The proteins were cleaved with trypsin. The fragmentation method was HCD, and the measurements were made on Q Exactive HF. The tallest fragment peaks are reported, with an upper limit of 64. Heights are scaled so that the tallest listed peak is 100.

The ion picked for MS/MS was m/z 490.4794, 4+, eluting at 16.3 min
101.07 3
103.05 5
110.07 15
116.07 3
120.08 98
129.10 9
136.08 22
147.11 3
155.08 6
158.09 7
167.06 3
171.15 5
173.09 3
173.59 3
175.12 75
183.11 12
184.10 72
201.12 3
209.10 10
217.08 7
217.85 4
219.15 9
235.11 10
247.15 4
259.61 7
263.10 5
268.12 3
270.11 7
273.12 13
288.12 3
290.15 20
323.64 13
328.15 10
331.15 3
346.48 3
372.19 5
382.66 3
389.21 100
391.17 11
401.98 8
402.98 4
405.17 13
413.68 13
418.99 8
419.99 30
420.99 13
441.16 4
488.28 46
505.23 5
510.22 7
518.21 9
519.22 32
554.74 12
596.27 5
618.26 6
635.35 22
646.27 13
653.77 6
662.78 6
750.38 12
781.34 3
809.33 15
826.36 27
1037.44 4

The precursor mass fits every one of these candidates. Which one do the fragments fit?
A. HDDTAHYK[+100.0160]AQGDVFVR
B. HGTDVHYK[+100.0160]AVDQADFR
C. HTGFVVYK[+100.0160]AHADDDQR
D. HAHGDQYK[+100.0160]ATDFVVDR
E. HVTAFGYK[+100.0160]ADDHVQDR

Answer: D, HAHGDQYK[+100.0160]ATDFVVDR. Matched b and y fragment ions: 3 for A, 1 for B, 1 for C, 19 for D and 2 for E.

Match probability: 0.99
Peak labels: 101.07 = immonium Q | 110.07 = immonium H | 120.08 = immonium F | 136.08 = immonium Y | 155.08 = internal AT-H2O | 158.09 = y1-NH3 | 173.09 = internal AT | 173.59 = b3 2+ | 175.12 = y1 | 209.10 = b2 | 217.08 = internal TD | 235.11 = internal DF-CO | 259.61 = b5 2+ | 263.10 = internal DF | 270.11 = internal ATD-H2O | 273.12 = y2-NH3 | 288.12 = internal ATD | 290.15 = y2 | 323.64 = b6 2+ | 328.15 = b3-H2O | 346.48 = b8 3+ | 372.19 = y3-NH3 | 389.21 = y3 | 405.17 = b7 2+ | 488.28 = y4 | 510.22 = b8-H2O 2+ | 518.21 = b5 | 519.22 = b8 2+ | 554.74 = b9 2+ | 596.27 = b10-H2O 2+ | 635.35 = y5 | 646.27 = b6 | 653.77 = b11-H2O 2+ | 662.78 = b11 2+ | 750.38 = y6 | 781.34 = a7 | 809.33 = b7 | 1037.44 = b8